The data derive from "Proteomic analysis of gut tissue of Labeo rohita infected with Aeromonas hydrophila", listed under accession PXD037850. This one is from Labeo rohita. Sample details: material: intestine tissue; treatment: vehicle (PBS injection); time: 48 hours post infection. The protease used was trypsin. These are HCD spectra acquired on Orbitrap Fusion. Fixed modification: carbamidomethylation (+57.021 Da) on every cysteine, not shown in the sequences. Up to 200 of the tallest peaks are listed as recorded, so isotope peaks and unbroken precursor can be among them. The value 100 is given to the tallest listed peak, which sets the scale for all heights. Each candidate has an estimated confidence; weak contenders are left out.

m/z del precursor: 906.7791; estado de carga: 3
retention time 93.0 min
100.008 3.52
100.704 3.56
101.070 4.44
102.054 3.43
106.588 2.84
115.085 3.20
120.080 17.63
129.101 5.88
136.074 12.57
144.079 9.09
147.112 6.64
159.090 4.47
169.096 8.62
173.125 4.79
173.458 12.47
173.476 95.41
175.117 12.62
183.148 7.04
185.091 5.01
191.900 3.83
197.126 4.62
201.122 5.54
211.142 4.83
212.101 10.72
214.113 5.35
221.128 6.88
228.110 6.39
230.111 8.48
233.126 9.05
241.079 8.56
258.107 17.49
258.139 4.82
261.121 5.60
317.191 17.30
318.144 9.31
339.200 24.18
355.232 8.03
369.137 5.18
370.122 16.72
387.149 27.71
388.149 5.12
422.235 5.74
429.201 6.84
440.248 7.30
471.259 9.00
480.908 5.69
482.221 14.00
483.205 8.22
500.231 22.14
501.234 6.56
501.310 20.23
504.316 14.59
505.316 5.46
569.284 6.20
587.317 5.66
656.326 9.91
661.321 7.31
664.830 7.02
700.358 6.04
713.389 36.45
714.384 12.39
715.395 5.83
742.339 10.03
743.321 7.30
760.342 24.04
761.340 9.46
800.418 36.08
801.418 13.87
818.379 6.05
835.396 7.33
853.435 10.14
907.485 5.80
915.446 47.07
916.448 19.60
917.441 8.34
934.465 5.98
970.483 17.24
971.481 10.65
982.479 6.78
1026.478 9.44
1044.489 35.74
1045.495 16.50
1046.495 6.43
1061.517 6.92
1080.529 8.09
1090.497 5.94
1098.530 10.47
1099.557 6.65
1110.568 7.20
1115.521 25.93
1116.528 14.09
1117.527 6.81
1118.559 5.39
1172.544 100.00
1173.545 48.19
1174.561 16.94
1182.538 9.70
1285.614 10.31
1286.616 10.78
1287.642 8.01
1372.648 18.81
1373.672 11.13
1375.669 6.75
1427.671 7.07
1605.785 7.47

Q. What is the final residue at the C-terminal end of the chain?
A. R, arginine.

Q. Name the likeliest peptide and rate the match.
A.
1) QEELPYPIQTFSIGAEDSPDAIAAR, 0.99

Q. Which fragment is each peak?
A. 175.117 -> y1+ | 317.191 -> y3+ | 501.310 -> y5+ | 713.389 -> y7+ | 800.418 -> y8+ | 915.446 -> y9+ | 1044.489 -> y10+ | 1115.521 -> y11+ | 1172.544 -> y12+ | 1372.648 -> y14+ | 1061.517 -> y20++ | 258.107 -> b2+ | 387.149 -> b3+ | 500.231 -> b4+ | 760.342 -> b6+ | 970.483 -> b8+ | 1098.530 -> b9+ | 1026.478 -> y10-H2O+ | 1286.616 -> y24-H2O++ | 241.079 -> b2-NH3+ | 369.137 -> b3-H2O+ | 370.122 -> b3-NH3+ | 482.221 -> b4-H2O+ | 483.205 -> b4-NH3+ | 742.339 -> b6-H2O+ | 743.321 -> b6-NH3+ | 1080.529 -> b9-H2O+ | 101.070 -> a1+ | 230.111 -> a2+ | 173.125 -> int SI-CO | 183.148 -> int LP-CO | 185.091 -> int SP | 201.122 -> int SI | 211.142 -> int LP | 233.126 -> int PY-CO | 261.121 -> int PY | 339.200 -> int PIQ | 440.248 -> int PIQT | 471.259 -> int LPYP | 587.317 -> int PIQTF | 700.358 -> int PYPIQT | 102.054 -> Imm-E | 120.080 -> Imm-F | 136.074 -> Imm-Y | 388.149 -> b3+ 13C | 501.234 -> b4+ 13C | 761.340 -> b6+ 13C | 801.418 -> y8+ 13C | 916.448 -> y9+ 13C | 971.481 -> b8+ 13C | 1045.495 -> y10+ 13C | 1046.495 -> y10+ 13C2 | 1116.528 -> y11+ 13C | 1117.527 -> y11+ 13C2 | 1173.545 -> y12+ 13C

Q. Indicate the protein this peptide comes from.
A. Asparagine synthetase [glutamine-hydrolyzing] (ROHU_025098, A0A498MG68), residues 480 to 504 (not unique: other genes encoding it, 2).

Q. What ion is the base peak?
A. What appears at m/z 1172.544 is y12+, namely the last 12 residues (GAEDSPDAIAAR), charge 1+.

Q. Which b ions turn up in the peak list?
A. b2, b3, b4, b6, b8 and b9.